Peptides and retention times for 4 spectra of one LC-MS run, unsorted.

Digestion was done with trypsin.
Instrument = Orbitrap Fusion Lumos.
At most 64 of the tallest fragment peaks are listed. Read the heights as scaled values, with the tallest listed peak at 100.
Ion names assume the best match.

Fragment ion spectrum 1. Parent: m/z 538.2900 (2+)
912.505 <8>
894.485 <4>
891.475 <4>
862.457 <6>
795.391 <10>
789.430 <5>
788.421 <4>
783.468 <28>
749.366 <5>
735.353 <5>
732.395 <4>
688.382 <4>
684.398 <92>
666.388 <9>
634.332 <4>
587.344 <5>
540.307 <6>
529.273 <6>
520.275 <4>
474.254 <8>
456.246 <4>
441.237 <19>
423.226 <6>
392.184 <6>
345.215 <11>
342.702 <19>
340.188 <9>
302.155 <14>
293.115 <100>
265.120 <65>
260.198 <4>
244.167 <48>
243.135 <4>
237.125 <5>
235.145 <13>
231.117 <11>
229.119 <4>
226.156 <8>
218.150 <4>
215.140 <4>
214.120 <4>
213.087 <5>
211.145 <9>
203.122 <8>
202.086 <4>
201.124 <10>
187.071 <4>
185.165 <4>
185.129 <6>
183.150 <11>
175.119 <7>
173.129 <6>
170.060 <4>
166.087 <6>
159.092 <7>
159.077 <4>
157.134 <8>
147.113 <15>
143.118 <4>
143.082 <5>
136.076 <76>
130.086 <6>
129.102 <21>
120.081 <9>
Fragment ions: 147.11: y1+, 244.17: y2+, 345.22: y3+, 474.25: y4+, 587.34: y5+, 684.40: y6+, 342.70: y6++, 783.47: y7+, 912.51: y8+, 293.12: b2+, 392.18: b3+, 129.10: y1-H2O+, 130.09: y1-NH3+, 226.16: y2-H2O+, 456.25: y4-H2O+, 229.12: y4-NH3++, 666.39: y6-H2O+, 894.49: y8-H2O+, 265.12: a2+, 183.15: internal PI-CO, 211.15: internal PI, 215.14: internal IE-CO, 243.14: internal IE, 340.19: internal PIE, 441.24: internal PIET, 136.08: imm. Y
Best match: YEVPIETPK (99%)
Retention time: 40.5 min

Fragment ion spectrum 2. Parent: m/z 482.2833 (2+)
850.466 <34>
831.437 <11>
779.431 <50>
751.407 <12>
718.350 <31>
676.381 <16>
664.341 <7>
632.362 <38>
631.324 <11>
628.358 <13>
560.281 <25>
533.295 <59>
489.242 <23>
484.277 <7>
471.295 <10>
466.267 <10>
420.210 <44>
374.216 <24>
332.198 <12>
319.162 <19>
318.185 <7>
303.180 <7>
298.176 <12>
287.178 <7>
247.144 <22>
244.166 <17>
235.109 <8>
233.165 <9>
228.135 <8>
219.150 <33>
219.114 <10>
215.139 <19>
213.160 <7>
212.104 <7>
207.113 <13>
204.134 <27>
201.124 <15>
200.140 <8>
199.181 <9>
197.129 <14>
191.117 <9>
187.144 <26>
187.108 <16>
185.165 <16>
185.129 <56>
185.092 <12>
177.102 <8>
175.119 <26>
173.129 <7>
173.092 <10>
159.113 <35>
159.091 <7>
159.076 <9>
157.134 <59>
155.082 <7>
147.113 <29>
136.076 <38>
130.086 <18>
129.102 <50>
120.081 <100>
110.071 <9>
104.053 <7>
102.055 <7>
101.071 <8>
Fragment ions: 147.11: y1+, 204.13: y2+, 319.16: y3+, 420.21: y4+, 533.30: y5+, 632.36: y6+, 779.43: y7+, 850.47: y8+, 185.13: b2+, 332.20: b3+, 129.10: y1-H2O+, 130.09: y1-NH3+, 187.11: y2-NH3+, 157.13: a2+, 185.17: internal VL-CO, 187.14: internal LT-CO, 191.12: internal AF-CO, 197.13: internal LT-H2O, 213.16: internal VL, 215.14: internal LT, 219.11: internal AF, 219.15: internal FV-CO, 247.14: internal FV, 120.08: imm. F
Best match: IAFVLTDGK (99%)
Retention time: 74.7 min

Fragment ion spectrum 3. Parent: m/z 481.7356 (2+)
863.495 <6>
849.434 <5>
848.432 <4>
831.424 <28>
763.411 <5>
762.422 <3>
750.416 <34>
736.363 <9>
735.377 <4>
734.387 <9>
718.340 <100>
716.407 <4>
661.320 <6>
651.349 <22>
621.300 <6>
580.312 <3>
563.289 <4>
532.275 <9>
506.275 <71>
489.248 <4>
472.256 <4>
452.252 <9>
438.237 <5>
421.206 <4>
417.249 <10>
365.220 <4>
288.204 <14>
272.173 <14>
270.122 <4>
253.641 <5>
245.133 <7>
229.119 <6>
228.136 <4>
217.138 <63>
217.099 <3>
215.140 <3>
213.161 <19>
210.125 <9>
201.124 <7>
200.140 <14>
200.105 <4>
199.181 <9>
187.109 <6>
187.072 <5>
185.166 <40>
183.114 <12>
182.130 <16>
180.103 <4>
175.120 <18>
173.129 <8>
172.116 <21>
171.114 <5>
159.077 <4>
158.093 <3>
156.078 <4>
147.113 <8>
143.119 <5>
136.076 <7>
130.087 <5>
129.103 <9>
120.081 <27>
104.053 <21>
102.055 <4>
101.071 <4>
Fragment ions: 175.12: y1+, 288.20: y2+, 417.25: y3+, 532.28: y4+, 661.32: y5+, 718.34: y6+, 831.42: y7+, 245.13: b2+, 158.09: y1-NH3+, 217.14: a2+, 102.06: imm. E, 104.05: imm. M
Best match: MLGEDELR (99%)
Retention time: 39.8 min

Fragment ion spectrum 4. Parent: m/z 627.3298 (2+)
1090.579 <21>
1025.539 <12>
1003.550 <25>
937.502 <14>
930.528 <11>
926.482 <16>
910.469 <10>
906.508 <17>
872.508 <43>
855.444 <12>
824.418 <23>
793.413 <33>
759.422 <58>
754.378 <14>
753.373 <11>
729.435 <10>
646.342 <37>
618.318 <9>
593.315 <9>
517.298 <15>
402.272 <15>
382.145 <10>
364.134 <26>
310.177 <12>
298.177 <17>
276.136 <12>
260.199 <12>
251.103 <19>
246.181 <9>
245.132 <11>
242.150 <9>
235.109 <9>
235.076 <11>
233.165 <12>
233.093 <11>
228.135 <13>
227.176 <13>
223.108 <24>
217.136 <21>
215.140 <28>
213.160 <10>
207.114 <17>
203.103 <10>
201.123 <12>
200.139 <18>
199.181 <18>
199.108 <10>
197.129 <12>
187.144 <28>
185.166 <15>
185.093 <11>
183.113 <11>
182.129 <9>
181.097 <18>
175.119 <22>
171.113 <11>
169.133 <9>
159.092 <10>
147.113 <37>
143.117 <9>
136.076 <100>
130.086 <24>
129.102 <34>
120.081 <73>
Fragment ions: 147.11: y1+, 246.18: y2+, 402.27: y4+, 517.30: y5+, 646.34: y6+, 759.42: y7+, 872.51: y8+, 1090.58: y10+, 235.11: b2+, 382.15: b3+, 129.10: y1-H2O+, 130.09: y1-NH3+, 364.13: b3-H2O+, 207.11: a2+, 618.32: p-H2O++, 136.08: imm. Y
Best match: YAM[+15.9949]LIEDGVVK (99%)
Retention time: 64.9 min